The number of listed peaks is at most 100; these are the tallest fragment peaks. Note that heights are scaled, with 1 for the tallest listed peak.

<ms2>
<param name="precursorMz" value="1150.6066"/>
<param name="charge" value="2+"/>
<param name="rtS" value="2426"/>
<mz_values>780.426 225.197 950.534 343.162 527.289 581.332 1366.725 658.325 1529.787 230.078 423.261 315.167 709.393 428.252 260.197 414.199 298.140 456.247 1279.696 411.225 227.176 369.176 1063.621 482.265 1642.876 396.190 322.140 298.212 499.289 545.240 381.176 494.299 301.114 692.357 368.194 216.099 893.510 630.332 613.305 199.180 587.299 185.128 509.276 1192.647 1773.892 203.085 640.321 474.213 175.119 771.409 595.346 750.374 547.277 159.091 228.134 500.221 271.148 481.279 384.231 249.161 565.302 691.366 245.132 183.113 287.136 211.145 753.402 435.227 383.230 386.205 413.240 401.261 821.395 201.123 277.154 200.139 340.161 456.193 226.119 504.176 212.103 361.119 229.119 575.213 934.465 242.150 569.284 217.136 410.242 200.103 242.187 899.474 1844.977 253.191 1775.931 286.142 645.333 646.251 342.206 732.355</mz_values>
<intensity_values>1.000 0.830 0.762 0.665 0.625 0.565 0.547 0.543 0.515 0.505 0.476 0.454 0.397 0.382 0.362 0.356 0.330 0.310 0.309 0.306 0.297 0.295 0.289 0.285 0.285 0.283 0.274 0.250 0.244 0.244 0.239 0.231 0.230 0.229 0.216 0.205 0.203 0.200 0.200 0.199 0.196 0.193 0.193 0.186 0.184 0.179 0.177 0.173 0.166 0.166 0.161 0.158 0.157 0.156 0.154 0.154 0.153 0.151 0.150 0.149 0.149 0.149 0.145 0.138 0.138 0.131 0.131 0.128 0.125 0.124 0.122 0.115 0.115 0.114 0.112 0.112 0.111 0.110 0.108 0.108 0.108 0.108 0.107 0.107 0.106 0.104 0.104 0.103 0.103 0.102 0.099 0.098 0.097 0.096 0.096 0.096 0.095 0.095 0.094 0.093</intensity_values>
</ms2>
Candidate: GGDLLAMLYSSELGIAQSAYLK, 0.90
Modifications: none
Mass error: +9.4 ppm
Cleavages seen: 17 of 21
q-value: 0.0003
Protein match: Putative Heavy metal efflux system, membrane fusion protein (NITMOv2_2615, A0A0K2GDK0)
Matched peaks:
185.13 → internal-LA
199.18 → internal-LL-CO
200.10 → internal-AQ
201.12 → internal-DL-CO
203.09 → internal-AM
216.10 → internal-QS
217.14 → internal-ML-CO
227.18 → internal-LL
229.12 → internal-DL
230.08 → b3
242.15 → internal-GIA
242.19 → y2-H2O
245.13 → internal-ML
249.16 → internal-LY-CO
260.20 → y2
277.15 → internal-LY
286.14 → internal-GDL
287.14 → internal-AQS
298.21 → internal-LLA
315.17 → a4
322.14 → internal-SAY
342.21 → internal-DLL
343.16 → b4
413.24 → internal-DLLA
423.26 → y3
428.25 → a5
435.23 → internal-SAYL
456.25 → b5
494.30 → y4
499.29 → a6
509.28 → b6-H2O
527.29 → b6
581.33 → y5
630.33 → a7
640.32 → b7-H2O
658.33 → b7
692.36 → y6-NH3
709.39 → y6
753.40 → b8-H2O
771.41 → b8
780.43 → y7
893.51 → y8
934.47 → b9
950.53 → y9
1063.62 → y10
1279.70 → y12
1366.73 → y13
1529.79 → y14
1642.88 → y15

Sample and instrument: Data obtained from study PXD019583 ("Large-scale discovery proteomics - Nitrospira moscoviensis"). Organism(s): Nitrospira moscoviensis. The sample: strain: M-1; genome: NZ_CP011801.1; material: cells; medium: NOB mineral salts medium with nitrite; setting: membrane bioreactor, steady state; extract: membrane protein fraction (DDM solubilised). Digestion enzyme: trypsin. Instrument = Q Exactive.